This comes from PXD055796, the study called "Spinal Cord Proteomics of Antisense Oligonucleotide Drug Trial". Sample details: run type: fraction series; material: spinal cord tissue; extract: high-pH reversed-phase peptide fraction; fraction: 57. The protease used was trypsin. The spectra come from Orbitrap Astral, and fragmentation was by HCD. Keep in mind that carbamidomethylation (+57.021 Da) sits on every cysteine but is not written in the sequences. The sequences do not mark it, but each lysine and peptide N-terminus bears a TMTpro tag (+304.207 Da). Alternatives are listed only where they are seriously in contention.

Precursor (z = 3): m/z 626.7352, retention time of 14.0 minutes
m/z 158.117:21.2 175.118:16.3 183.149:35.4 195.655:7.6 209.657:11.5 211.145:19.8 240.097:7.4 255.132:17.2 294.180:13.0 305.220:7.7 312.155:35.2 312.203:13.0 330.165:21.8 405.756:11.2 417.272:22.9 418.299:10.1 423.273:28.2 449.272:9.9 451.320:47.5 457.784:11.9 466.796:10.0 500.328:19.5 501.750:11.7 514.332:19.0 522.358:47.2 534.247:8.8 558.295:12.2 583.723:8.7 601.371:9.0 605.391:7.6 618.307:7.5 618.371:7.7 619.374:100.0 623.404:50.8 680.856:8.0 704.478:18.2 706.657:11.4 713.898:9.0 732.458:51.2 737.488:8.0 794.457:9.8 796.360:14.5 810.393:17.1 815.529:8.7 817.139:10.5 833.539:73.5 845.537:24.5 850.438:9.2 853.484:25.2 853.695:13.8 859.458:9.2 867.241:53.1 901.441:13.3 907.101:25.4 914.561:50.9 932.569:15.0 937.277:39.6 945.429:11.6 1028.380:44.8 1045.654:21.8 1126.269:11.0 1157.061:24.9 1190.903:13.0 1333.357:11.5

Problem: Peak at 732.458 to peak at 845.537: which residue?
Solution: Delta = 113.079; match: leucine or isoleucine (L/I) (residue mass 113.084).

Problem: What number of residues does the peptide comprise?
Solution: Length: 12 residues.

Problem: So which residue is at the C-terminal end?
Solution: Lysine, K.

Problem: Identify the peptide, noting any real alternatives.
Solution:
  ISNILSLPITAK [very high]

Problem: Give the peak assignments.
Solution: 619.37 (b3); 833.54 (y5); 732.46 (b4); 914.56 (b6-H2O); 623.40 (y3); 451.32 (y1); 522.36 (y2); 183.15 (int. LP-CO); 845.54 (b5); 417.27 (y5(2+)); 1045.65 (b7); 211.15 (int. LP); 932.57 (b6); 312.20 (y3(2+)); 418.30 (b1); 601.37 (b3-H2O); 815.53 (y5-H2O); 605.39 (y3-H2O)

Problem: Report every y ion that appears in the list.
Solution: y1, y2, y3 and y5.

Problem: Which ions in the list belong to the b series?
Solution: b1, b3, b4, b5, b6 and b7.

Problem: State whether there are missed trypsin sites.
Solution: None.

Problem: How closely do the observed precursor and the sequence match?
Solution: With a calculated m/z of 626.7355, the error comes to -0.5 ppm.